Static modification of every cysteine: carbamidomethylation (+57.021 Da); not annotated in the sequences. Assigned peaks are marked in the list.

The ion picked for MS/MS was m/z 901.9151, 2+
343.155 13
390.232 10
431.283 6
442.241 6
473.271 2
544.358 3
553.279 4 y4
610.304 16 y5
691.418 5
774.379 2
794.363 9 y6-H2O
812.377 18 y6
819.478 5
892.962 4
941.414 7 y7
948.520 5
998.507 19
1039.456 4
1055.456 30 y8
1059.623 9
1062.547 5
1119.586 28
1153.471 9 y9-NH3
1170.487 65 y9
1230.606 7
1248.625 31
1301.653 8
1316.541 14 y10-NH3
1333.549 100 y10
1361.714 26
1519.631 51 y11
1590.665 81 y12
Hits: {"VIAWYDNEW(+15.99)GYSQR": 0.90}
Mods: oxidation on W9; Chemical formula: C83H111N21O25; Explained intensity: 67%; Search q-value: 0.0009

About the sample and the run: The sample was obtained from Arabidopsis thaliana. Sample details: strain: Col-0; time: 2.5 weeks growth; medium: soil, 16 hour photoperiod. Cleaved with trypsin. The spectra were recorded on Q Exactive.